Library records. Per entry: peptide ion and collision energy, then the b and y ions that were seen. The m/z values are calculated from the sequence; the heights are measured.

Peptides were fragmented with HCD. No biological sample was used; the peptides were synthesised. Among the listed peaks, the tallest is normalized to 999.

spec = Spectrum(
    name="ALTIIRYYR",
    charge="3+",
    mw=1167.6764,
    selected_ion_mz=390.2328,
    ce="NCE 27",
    msms=[(492.785, 999, "y7^2"), (549.327, 140, "y8^2"), (442.261, 90, "y6^2"), (185.128, 50, "b2"), (385.719, 50, "y5^2"), (175.119, 30, "y1"), (501.246, 10, "y3")]
)

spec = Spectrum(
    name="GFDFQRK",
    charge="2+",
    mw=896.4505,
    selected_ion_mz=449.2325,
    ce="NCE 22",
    msms=[(693.368, 999, "y5"), (347.188, 599, "y5^2"), (578.341, 480, "y4"), (205.097, 350, "b2"), (320.124, 300, "b3"), (289.674, 280, "y4^2"), (420.722, 270, "y6^2"), (431.272, 210, "y3"), (147.113, 80, "y1"), (751.352, 80, "b6"), (303.214, 70, "y2"), (467.193, 20, "b4")]
)

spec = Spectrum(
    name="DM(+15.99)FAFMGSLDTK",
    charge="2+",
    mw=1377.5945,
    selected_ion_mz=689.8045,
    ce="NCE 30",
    msms=[(263.070, 999, "b2"), (898.434, 849, "y8"), (1116.539, 779, "y10"), (410.138, 569, "b3"), (969.471, 549, "y9"), (620.325, 529, "y6"), (751.365, 529, "y7"), (481.175, 220, "b4"), (248.160, 200, "y2"), (363.187, 130, "y3"), (476.271, 90, "y4"), (563.304, 90, "y5"), (147.113, 70, "y1"), (628.244, 70, "b5"), (759.284, 30, "b6")]
)

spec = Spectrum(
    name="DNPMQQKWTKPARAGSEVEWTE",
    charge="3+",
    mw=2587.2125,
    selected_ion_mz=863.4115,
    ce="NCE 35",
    msms=[(249.108, 999, "y2"), (148.060, 569, "y1"), (230.077, 430, "b2"), (1077.523, 410, "b19^2"), (963.468, 360, "b17^2"), (327.130, 240, "b3"), (1013.002, 120, "b18^2"), (458.170, 100, "b4"), (435.187, 70, "y3"), (586.229, 60, "b5"), (714.288, 60, "b6"), (1170.563, 50, "b20^2"), (826.920, 40, "b14^2"), (855.431, 40, "b15^2"), (1129.510, 40, "b9"), (1331.623, 40, "y12")]
)

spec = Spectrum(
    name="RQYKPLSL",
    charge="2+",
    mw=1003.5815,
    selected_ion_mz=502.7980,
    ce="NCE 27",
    msms=[(576.325, 999, "b4"), (219.134, 589, "y2"), (393.735, 500, "b6^2"), (429.271, 500, "y4"), (448.230, 230, "b3"), (337.193, 220, "b5^2"), (786.462, 200, "b6"), (437.251, 160, "b7^2"), (132.102, 110, "y1"), (285.167, 80, "b2"), (332.218, 30, "y3"), (557.366, 30, "y5"), (424.747, 20, "y7^2"), (673.378, 20, "b5"), (288.666, 10, "b4^2")]
)

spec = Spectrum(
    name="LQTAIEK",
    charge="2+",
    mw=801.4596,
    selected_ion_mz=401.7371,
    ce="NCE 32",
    msms=[(561.324, 999, "y5"), (276.155, 669, "y2"), (389.239, 390, "y3"), (242.150, 350, "b2"), (147.113, 320, "y1"), (689.383, 280, "y6"), (460.277, 270, "y4"), (414.235, 60, "b4"), (343.198, 40, "b3")]
)

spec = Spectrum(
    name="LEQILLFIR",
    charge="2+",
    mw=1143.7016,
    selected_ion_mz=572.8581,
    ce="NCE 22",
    msms=[(902.582, 999, "y7"), (661.440, 949, "y5"), (548.355, 719, "y4"), (371.193, 689, "b3"), (451.795, 689, "y7^2"), (243.134, 659, "b2"), (774.524, 659, "y6"), (435.271, 609, "y3"), (484.277, 380, "b4"), (597.361, 300, "b5"), (710.445, 200, "b6"), (288.203, 170, "y2"), (175.119, 130, "y1"), (516.316, 130, "y8^2"), (1031.625, 100, "y8"), (857.513, 90, "b7"), (970.597, 50, "b8"), (331.223, 20, "y5^2")]
)

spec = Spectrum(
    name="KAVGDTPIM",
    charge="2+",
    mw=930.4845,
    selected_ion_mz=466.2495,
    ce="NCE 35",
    msms=[(150.058, 999, "y1"), (572.304, 759, "b6"), (782.441, 170, "b8"), (471.256, 80, "b5"), (360.195, 70, "y3"), (299.208, 60, "b3"), (669.357, 60, "b7"), (263.142, 50, "y2"), (335.182, 50, "b7^2"), (286.656, 30, "b6^2"), (200.139, 20, "b2"), (356.229, 20, "b4"), (461.243, 10, "y4")]
)

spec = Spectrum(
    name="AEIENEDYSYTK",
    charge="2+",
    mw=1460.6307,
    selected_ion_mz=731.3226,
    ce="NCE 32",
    msms=[(201.087, 999, "b2"), (1019.432, 549, "y8"), (1148.474, 509, "y9"), (498.256, 320, "y4"), (661.319, 290, "y5"), (776.346, 280, "y6"), (248.160, 220, "y2"), (411.224, 190, "y3"), (905.389, 190, "y7"), (1261.558, 190, "y10"), (314.171, 170, "b3"), (147.113, 80, "y1"), (443.214, 40, "b4"), (631.283, 10, "y10^2"), (686.299, 10, "b6")]
)